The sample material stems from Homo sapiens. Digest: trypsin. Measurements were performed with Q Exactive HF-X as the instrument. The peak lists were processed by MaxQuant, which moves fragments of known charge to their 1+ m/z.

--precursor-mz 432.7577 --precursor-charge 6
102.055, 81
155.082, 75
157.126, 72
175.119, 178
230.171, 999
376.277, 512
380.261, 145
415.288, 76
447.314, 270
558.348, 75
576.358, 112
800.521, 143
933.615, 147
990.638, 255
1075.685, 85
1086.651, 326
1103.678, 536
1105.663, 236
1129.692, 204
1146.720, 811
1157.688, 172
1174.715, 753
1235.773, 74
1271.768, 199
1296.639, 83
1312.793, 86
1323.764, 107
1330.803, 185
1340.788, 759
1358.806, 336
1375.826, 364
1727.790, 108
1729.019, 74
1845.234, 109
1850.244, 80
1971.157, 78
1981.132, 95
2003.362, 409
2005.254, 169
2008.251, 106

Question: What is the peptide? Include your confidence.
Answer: (tmt)-RRPRPPNAPSQDGK(tmt)EAK(tmt)
Probability: 0.99
Alternative assignments: none found

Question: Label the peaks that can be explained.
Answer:
- 102.055: E immonium
- 230.171: tag ion
- 376.277: y1
- 415.288: internal GK(tmt)
- 447.314: y2
- 558.348: y3-H2O
- 576.358: y3
- 933.615: y4
- 990.638: y5
- 1075.685: a7
- 1086.651: b7-NH3
- 1103.678: b7
- 1105.663: y6
- 1146.720: a8
- 1157.688: b8-NH3
- 1174.715: b8
- 1271.768: b9
- 1330.803: a10
- 1340.788: b10-H2O
- 1358.806: b10